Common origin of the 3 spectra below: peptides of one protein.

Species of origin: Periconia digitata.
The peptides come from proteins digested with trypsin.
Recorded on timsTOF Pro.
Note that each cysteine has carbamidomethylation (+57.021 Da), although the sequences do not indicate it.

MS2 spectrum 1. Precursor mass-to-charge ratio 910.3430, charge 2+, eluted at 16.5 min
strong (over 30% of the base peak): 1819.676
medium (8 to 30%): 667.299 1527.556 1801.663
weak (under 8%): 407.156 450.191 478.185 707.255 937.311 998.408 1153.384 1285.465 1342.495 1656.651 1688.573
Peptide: YEGGAGGDDDSEPGHDEL (confident)
Marked peaks:
y6: 667.299
y9 +DSE: 998.408
y12 +GDD: 1285.465
y13 +G: 1342.495
y16 +GGA: 1527.556
y17 +E: 1656.651
b4: 407.156
b5 +A: 478.185
b8 +GGD: 707.255
b10 +DD: 937.311
b12 +SE: 1153.384
b17: 1688.573
prec: 1819.676

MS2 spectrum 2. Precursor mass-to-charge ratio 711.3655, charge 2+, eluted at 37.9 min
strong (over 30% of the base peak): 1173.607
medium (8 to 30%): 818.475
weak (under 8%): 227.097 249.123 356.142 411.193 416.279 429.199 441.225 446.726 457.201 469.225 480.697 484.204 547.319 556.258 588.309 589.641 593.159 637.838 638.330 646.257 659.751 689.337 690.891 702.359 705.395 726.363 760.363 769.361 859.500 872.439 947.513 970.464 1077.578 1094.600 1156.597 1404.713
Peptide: FTPEEISAMVLGK (confident)
Marked peaks:
y4: 416.279
y5 +M: 547.319
y7 +SA: 705.395
y8 +I: 818.475
y9 +E: 947.513
y11 +PE: 1173.607
y12++ +T: 637.838
b2 +FT: 249.123
y11-NH3: 1156.597
b4-H2O: 457.201
prec-H2O++: 702.359
int(PEE): 356.142
int(PEEI): 469.225
int(PEEIS): 556.258

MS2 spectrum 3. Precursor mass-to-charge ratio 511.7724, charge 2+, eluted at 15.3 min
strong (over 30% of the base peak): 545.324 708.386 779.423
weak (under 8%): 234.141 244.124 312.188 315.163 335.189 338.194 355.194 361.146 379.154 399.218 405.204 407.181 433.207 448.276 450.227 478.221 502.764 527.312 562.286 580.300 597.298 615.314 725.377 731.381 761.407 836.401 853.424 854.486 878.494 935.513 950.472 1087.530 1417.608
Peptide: SGVAYPITSK (confident)
Marked peaks:
y2 +SK: 234.141
y3 +T: 335.189
y4 +I: 448.276
y5 +P: 545.324
y6 +Y: 708.386
y7 +A: 779.423
y8 +V: 878.494
y9 +G: 935.513
b3 +SGV: 244.124
b4 +A: 315.163
b5 +Y: 478.221
y5-H2O: 527.312
y7-H2O: 761.407
a5: 450.227
prec-H2O++: 502.764
int(PIT): 312.188
int(PITS): 399.218

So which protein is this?
Endoplasmic reticulum chaperone BiP (PDIGIT_LOCUS5104, A0A9W4U9G3).

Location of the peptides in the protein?
FTPEEISAMVLGK (161-173), SGVAYPITSK (646-655), YEGGAGGDDDSEPGHDEL (657-674).

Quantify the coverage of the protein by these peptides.
Coverage by residue: 41 of 674 (6%).